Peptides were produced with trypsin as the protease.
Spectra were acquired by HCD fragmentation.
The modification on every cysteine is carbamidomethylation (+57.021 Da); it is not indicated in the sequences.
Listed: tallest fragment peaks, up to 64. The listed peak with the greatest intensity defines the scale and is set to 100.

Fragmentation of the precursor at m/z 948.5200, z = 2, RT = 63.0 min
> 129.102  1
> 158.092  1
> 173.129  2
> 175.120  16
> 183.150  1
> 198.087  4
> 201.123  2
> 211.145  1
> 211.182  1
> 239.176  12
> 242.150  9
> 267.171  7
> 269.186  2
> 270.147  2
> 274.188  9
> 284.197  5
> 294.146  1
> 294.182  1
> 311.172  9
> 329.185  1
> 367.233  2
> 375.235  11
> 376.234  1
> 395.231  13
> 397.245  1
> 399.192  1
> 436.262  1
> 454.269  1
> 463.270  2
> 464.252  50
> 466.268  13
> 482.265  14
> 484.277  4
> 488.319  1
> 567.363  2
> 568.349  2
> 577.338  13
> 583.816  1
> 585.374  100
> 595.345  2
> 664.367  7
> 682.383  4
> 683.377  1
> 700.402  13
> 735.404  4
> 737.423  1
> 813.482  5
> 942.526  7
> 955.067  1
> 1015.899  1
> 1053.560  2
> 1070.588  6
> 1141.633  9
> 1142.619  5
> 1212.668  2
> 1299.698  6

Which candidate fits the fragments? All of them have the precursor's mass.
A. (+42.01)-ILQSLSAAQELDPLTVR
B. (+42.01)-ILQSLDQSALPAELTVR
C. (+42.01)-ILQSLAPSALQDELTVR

Option A: (+42.01)-ILQSLSAAQELDPLTVR.

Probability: 90%
Matched peaks: 175.120 (y1) | 274.188 (y2) | 375.235 (y3) | 488.319 (y4) | 585.374 (y5) | 700.402 (y6) | 813.482 (y7) | 942.526 (y8) | 1070.588 (y9) | 1141.633 (y10) | 1212.668 (y11) | 1299.698 (y12) | 269.186 (b2) | 397.245 (b3) | 484.277 (b4) | 158.092 (y1-17) | 567.363 (y5-18) | 568.349 (y5-17) | 682.383 (y6-18) | 683.377 (y6-17) | 1053.560 (y9-17) | 466.268 (b4-18) | 737.423 (b7-18) | 173.129 (int(SL-28)) | 183.150 (int(PL-28)) | 201.123 (int(SL)) | 211.145 (int(PL)) | 242.150 (int(LQ)) | 311.172 (int(LQS-18)) | 329.185 (int(LQS))